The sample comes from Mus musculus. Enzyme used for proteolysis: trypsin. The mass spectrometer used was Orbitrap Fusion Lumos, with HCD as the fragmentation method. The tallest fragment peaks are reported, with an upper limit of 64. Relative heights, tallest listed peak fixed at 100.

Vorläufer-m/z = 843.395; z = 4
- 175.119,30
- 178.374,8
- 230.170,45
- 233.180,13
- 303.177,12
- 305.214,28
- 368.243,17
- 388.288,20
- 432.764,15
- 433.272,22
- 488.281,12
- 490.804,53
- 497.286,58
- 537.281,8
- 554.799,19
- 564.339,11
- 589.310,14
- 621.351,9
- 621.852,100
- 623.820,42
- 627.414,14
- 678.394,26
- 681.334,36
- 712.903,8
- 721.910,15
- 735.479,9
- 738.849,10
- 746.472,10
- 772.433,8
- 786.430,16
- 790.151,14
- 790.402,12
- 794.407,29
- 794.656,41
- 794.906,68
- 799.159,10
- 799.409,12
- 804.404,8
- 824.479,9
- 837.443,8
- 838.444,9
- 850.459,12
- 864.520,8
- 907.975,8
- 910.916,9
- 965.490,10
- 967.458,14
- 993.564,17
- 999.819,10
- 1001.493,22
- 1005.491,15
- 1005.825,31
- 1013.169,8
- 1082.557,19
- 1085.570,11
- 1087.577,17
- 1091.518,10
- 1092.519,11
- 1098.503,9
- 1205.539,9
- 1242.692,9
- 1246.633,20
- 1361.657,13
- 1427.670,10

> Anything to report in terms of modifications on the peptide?
Yes. Modification list: a TMTpro tag on the N-terminus, a TMTpro tag on K2, phosphorylation on S12, phosphorylation on S13 and a TMTpro tag on K17.

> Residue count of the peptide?
19 amino acid residues.

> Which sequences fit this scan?
(tmtpro)-QK(tmtpro)DFDISEQNDS(ph)S(ph)DEEK(tmtpro)QR (98%)

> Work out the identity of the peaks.
  175.119 y1
  303.177 y2
  305.214 cleaved tag
  368.243 y3(2+)
  432.764 y4(2+)
  433.272 b1
  488.281 y5-18(2+)
  490.804 b3(2+)
  497.286 y5(2+)
  554.799 y6(2+)
  564.339 b4(2+)
  589.310 y7-98(2+)
  621.852 b5(2+)
  678.394 b6(2+)
  712.903 b7-18(2+)
  721.910 b7(2+)
  735.479 y3
  786.430 b8(2+)
  850.459 b9(2+)
  864.520 y4
  993.564 y5
  1242.692 b5

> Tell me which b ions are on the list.
b1, b3, b4, b5, b6, b7, b8 and b9.

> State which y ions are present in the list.
y1, y2, y3, y4, y5 and y6.